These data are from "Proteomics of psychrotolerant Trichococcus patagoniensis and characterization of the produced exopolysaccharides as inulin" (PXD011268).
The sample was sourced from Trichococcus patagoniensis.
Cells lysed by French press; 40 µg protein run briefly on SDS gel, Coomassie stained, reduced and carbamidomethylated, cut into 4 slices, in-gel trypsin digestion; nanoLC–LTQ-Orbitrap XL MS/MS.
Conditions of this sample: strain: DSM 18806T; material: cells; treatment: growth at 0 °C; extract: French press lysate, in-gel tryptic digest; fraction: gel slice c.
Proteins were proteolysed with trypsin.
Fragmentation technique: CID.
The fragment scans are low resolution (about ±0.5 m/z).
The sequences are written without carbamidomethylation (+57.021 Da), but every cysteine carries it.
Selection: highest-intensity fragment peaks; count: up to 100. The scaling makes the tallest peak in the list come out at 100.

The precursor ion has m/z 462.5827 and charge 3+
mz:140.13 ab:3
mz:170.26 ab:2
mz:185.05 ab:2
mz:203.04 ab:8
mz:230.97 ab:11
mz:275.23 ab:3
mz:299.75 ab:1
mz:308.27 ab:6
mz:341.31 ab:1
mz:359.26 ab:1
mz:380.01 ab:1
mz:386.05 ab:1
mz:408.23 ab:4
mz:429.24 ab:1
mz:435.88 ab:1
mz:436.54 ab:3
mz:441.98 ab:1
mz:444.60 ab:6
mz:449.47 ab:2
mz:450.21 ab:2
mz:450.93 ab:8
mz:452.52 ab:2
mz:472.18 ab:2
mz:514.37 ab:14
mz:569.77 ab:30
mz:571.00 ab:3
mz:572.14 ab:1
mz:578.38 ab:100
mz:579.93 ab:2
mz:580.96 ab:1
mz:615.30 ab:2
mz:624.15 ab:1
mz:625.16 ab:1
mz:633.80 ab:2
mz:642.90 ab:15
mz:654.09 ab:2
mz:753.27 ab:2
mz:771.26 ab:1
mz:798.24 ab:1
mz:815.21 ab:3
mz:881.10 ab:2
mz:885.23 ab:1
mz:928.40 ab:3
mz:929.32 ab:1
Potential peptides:
1. TEQVIAENPEKK - almost certain
Modifications: none; Theoretical neutral mass: 1384.7198 Da; Error: +4.7 ppm; Source protein: 6-phosphogluconate dehydrogenase, decarboxylating (C8U37_10721, A0A2T5ILF1); Position in protein: 39-50; Residues whose order the peaks leave open: A6-E7, N8-E10
Fragment matches:
a2: 203.04
b2: 230.97
y2: 275.23
y5++: 308.27
y7++: 408.23
y9++: 514.37
y10-NH3++ or y10-H2O++: 569.77
y10++: 578.38
y11-H2O++: 633.80
y11++: 642.90
b7-H2O: 753.27
y7: 815.21
y8: 928.40
y8 isotope: 929.32